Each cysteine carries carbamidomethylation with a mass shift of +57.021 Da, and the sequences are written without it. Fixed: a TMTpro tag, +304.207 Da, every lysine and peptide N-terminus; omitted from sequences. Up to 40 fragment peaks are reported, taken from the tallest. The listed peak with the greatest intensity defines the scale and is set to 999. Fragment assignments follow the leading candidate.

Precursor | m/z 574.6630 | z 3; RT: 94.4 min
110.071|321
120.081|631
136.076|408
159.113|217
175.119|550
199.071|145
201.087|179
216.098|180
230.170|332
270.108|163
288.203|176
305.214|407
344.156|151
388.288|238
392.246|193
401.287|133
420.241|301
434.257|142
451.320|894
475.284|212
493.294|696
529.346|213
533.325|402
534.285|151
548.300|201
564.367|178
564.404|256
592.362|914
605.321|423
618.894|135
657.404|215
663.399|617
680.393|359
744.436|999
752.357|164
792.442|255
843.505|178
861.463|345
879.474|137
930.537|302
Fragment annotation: y1 = 175.12, int. AE = 201.09, int. SQ = 216.10, y2 = 288.20, intact tag = 305.21, int. SQQ = 344.16, b1 = 392.25, y3 = 401.29, b2-H2O = 475.28, b2 = 493.29, y4 = 529.35, a3 = 564.37, b3 = 592.36, y5 = 657.40, b4 = 663.40, y6 = 744.44, b5 = 792.44, y7 = 843.51, b6-H2O = 861.46, b6 = 879.47, y8 = 930.54
Candidate: STVAESVSQQILR, 99%
Calculated monoisotopic mass: 1720.9644 Da; Protein: Active regulator of SIRT1 (RPS19BP1, Q86WX3); Observed mass: 1720.967 Da; Stretches of unproven order: none

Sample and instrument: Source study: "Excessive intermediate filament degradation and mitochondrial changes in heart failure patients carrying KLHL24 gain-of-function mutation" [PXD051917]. Sample from Homo sapiens. For digestion, trypsin was used. Spectra from Orbitrap Exploris 480, fragmentation method HCD.